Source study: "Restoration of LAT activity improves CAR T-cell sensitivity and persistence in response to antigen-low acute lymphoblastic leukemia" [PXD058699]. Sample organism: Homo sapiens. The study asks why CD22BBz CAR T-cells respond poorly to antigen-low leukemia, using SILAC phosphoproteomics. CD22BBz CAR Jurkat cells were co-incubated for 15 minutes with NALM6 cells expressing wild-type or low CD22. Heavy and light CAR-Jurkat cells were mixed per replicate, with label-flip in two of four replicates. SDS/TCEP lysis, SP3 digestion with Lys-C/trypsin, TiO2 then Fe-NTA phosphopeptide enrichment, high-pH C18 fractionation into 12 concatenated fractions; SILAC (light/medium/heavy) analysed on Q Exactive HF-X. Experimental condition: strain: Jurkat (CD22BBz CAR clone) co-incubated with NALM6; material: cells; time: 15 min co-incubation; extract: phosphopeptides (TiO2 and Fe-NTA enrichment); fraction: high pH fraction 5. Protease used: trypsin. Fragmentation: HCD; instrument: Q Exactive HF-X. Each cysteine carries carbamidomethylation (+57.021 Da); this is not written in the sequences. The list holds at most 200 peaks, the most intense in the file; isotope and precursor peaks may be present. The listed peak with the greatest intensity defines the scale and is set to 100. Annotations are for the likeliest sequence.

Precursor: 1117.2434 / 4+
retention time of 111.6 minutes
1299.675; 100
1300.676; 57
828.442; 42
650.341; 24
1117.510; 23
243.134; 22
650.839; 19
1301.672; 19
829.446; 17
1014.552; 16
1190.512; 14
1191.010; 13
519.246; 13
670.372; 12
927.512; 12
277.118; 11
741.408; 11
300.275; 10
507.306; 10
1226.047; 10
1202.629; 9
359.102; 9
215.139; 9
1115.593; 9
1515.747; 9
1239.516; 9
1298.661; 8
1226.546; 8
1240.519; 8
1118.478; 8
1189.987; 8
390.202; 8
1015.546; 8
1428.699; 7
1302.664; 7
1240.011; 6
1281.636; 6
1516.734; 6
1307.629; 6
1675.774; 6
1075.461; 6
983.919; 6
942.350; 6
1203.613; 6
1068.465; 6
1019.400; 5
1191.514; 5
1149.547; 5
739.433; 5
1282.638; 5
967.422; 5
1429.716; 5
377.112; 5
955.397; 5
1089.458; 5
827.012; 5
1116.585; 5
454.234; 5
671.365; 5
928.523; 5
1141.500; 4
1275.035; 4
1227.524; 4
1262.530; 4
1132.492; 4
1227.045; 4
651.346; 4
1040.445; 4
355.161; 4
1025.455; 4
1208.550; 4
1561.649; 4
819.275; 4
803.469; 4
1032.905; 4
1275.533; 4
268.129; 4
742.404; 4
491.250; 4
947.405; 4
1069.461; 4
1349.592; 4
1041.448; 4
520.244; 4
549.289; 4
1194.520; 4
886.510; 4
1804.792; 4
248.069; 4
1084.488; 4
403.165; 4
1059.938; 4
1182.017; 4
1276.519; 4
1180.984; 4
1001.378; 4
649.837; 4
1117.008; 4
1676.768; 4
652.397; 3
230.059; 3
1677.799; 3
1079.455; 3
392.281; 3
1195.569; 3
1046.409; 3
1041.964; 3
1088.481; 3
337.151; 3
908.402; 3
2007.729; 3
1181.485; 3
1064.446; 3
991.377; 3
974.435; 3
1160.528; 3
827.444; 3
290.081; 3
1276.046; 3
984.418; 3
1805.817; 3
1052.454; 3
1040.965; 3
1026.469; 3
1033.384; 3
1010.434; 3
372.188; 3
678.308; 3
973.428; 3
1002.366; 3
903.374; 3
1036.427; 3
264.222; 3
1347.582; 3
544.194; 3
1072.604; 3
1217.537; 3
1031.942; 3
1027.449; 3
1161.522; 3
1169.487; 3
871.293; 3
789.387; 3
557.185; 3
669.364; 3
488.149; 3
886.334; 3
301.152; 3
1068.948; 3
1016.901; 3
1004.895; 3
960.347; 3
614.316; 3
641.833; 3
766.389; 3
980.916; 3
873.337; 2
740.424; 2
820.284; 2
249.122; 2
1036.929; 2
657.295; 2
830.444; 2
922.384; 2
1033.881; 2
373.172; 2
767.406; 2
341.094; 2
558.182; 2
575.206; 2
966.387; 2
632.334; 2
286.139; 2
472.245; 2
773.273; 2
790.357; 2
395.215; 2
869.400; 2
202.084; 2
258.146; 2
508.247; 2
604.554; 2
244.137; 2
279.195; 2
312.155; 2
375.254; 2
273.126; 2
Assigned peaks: 264.222 -> y2; 392.281 -> y3; 507.306 -> y4; 670.372 -> y5; 741.408 -> y6; 828.442 -> y7; 927.512 -> y8; 1014.552 -> y9; 1115.593 -> y10; 1202.629 -> y11; 1299.675 -> y12; 650.341 -> y12++; 1428.699 -> y13; 1515.747 -> y14; 1675.774 -> y15; 243.134 -> b2; 390.202 -> b3; 519.246 -> b4; 947.405 -> b8; 1307.629 -> b11; 1032.905 -> b17++; 1089.458 -> b18++; 1189.987 -> b20++; 1239.516 -> b21++; 1275.035 -> b22++; 375.254 -> y3-NH3; 549.289 -> y10-H2O++; 641.833 -> y12-NH3++; 372.188 -> b3-H2O; 955.397 -> b16-H3PO4++; 983.919 -> b17-H3PO4++; 1040.445 -> b18-H3PO4++; 1180.984 -> b20-H2O++; 1190.512 -> b21-H3PO4++; 1226.047 -> b22-H3PO4++; 215.139 -> a2; 491.250 -> a4; 202.084 -> internal SN; 230.059 -> internal CS-H2O; 248.069 -> internal CS; 249.122 -> internal EF-CO; 258.146 -> internal GLS; 268.129 -> internal PST-H2O; 277.118 -> internal EF; 286.139 -> internal PST; 290.081 -> internal CE; 301.152 -> internal SNV; 359.102 -> internal ECS-H2O; 373.172 -> internal PSTS; 377.112 -> internal ECS; 403.165 -> internal LEC; 472.245 -> internal PSTSV; 520.244 -> internal YDQL; 244.137 -> b2 iso1; 650.839 -> y12++ iso1; 651.346 -> y12++ iso2; 829.446 -> y7 iso1; 830.444 -> y7 iso2; 928.523 -> y8 iso1; 984.418 -> b17-H3PO4++ iso1; 1181.485 -> b20-H2O++ iso1; 1191.010 -> b21-H3PO4++ iso1; 1191.514 -> b21-H3PO4++ iso2; 1226.546 -> b22-H3PO4++ iso1; 1227.045 -> b22-H3PO4++ iso2; 1240.011 -> b21++ iso1; 1240.519 -> b21++ iso2; 1275.533 -> b22++ iso1; 1300.676 -> y12 iso1; 1301.672 -> y12 iso2; 1676.768 -> y15 iso1
Proposed sequence: LEFEPDSEDK[Label:2H(4)]IS[Phospho]DCEEGLSNVALECSEPSTSVSAYDQLK[Label:2H(4)] (90%)
Chemical formula: C183H278[2H]8N45O78PS2 | Precursor mass error: -0.7 ppm | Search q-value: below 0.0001 | Protein: Zinc finger protein 608 (ZNF608, Q9ULD9) | Neutral mass: 4464.944 Da | Stretches of unproven order: L1-E2, P5-E8, D9-I11, S12-G17, S19-N20, L23-E24, L38-K39